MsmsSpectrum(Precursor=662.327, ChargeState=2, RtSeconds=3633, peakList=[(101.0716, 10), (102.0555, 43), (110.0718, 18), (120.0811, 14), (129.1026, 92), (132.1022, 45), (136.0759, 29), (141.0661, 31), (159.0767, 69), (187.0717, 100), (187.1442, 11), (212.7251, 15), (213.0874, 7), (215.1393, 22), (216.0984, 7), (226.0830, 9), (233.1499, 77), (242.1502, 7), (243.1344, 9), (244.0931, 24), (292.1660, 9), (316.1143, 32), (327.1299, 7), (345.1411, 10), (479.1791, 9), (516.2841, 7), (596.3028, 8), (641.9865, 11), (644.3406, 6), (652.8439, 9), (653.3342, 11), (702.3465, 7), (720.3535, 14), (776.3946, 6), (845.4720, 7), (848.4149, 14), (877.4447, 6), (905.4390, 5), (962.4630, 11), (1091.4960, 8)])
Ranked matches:
- GEEYKLQNETL 99%
PTMs: none | Formula: C57H90N14O22 | Calculated monoisotopic mass: 1322.6354 Da | Backbone bonds with an ion: 8 of 10 | Source protein: Cyclin-A2 (CCNA2, P20248) | Protein positions: 222-232 | Observed mass: 1322.639 Da | Residues the ladder does not order: G1-E2, K5-L6
Identified fragments: Q immonium 101.0716 | E immonium 102.0555 | y1 132.1022 | Y immonium 136.0759 | a2 159.0767 | b2 187.0717 | y2-H2O 215.1393 | int(NE-CO) 216.0984 | int(NE-H2O) 226.0830 | y2 233.1499 | int(LQ) 242.1502 | int(NE) 244.0931 | int(YK) 292.1660 | b3 316.1143 | int(NET-H2O) 327.1299 | int(NET) 345.1411 | b4 479.1791 | b6-H2O 702.3465 | b6 720.3535 | y7 845.4720 | b7 848.4149 | b8 962.4630 | b9 1091.4960

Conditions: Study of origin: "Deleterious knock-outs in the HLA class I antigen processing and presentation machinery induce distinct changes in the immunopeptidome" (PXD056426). The sample derives from Homo sapiens. The study examines how knocking out single genes of the HLA class I antigen processing and presentation machinery (B2M, TAP1, TAP2, TAPBP, IRF2, PDIA3, ERAP1, GANAB, SPPL3, CANX, CALR) in isogenic HAP1 cells changes the presented immunopeptidome compared with wild type cells. Three biological replicates per clone were immunoprecipitated for HLA-I peptides and measured by DDA and DIA, alongside shotgun proteomics. The analysis was done without digesting the sample with a protease. Spectra from Q Exactive HF, fragmentation method HCD.